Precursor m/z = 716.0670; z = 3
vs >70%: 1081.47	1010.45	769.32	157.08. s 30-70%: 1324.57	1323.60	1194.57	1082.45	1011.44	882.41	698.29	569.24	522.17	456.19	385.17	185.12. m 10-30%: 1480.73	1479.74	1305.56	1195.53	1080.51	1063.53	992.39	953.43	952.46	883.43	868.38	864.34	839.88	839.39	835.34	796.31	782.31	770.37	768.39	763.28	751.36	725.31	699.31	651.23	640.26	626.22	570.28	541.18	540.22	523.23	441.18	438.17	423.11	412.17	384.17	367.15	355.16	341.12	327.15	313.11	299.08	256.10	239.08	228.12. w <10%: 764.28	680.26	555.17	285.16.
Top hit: AIVGAGPTGVELAGALAELAHTK (very high)
Formula: C95H160N26O30
Calculated mass: 2145.1794 Da
Precursor error: -0.1 ppm
Explained intensity: 80%
Bond coverage: 16 of 22
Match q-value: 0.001
Protein: NADH:ubiquinone reductase (non-electrogenic) (Tery_2062, Q113M1)
Residues: 170-192
Species: Trichodesmium erythraeum
Termini: one end was not made by the enzyme
Order not shown by the fragments: A1-I2, V3-G4, P7-T8, G9-V10, H21-K23
Peak annotations: a2 157.08 | b2 185.12 | a3 256.10 | y5 2+ 285.16 | a4 313.11 | b4 341.12 | y3-H2O 367.15 | a5 384.17 | y3 385.17 | b5 412.17 | y4-H2O 438.17 | a6 441.18 | y4 456.19 | y11 2+ 541.18 | y5 569.24 | y5 isotope 570.28 | y6-H2O or b16-H2O 2+ 680.26 | y6 698.29 | y6 isotope 699.31 | b17 2+ 725.31 | y7-H2O 751.36 | y7 769.32 | y7 isotope 770.37 | y17 2+ 839.88 | y8-H2O 864.34 | y18 2+ 868.38 | y8 882.41 | y8 isotope 883.43 | b11 952.46 | y9 953.43 | y10 1010.45 | y10 isotope 1011.44 | y11-H2O 1063.53 | y11 1081.47 | y11 isotope 1082.45 | y12 1194.57 | y12 isotope 1195.53 | y13 1323.60 | y13 isotope 1324.57 | y15 1479.74 | y15 isotope 1480.73

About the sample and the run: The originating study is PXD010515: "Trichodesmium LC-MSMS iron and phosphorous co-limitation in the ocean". The sample analysed here came from Trichodesmium erythraeum IMS101. Conditions of this sample: strain: IMS101. Enzyme: trypsin. MS instrument: Orbitrap Fusion. Fragments were measured at unit resolution, so match them within 0.5 m/z.